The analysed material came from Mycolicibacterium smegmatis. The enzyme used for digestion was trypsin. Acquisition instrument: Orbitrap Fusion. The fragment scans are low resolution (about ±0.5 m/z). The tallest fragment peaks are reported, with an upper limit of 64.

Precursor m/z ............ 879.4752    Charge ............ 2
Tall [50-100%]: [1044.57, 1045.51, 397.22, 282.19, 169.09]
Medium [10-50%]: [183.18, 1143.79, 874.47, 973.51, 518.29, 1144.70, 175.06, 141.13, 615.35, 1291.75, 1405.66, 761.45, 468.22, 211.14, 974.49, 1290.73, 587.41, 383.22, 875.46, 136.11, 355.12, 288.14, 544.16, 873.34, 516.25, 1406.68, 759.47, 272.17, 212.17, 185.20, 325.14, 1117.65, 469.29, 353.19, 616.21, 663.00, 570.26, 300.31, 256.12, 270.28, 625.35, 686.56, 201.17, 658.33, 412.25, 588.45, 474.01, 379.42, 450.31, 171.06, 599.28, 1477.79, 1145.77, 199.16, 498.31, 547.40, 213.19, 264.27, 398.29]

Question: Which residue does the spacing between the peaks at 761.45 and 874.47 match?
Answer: It works out to 113.02, which fits leucine or isoleucine (L/I) (residue mass 113.08).

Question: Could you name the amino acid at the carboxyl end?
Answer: R, that is, arginine.

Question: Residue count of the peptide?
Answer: It has 16 residues.

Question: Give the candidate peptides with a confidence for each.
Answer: APLADFVAVLQDTLER - near certain

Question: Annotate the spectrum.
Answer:
141.13	a2
169.09	b2
175.06	y1
264.27	b3-H2O
282.19	b3
325.14	a4
353.19	b4
450.31	b5-H2O
468.22	b5
518.29	y4
587.41	a6
615.35	b6
616.21	b6 isotope
761.45	y6
874.47	y7
875.46	y7 isotope
973.51	y8
974.49	y8 isotope
1044.57	y9
1143.79	y10
1144.70	y10 isotope
1290.73	y11
1405.66	y12
1406.68	y12 isotope

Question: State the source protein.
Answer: Conserved hypothetical proline rich protein (MSMEI_4248, I7GDB0), residues 267 to 282.

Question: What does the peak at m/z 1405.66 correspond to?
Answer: The ion observed at m/z 1405.66 is y12. It represents the last 12 residues (DFVAVLQDTLER), charge 1+.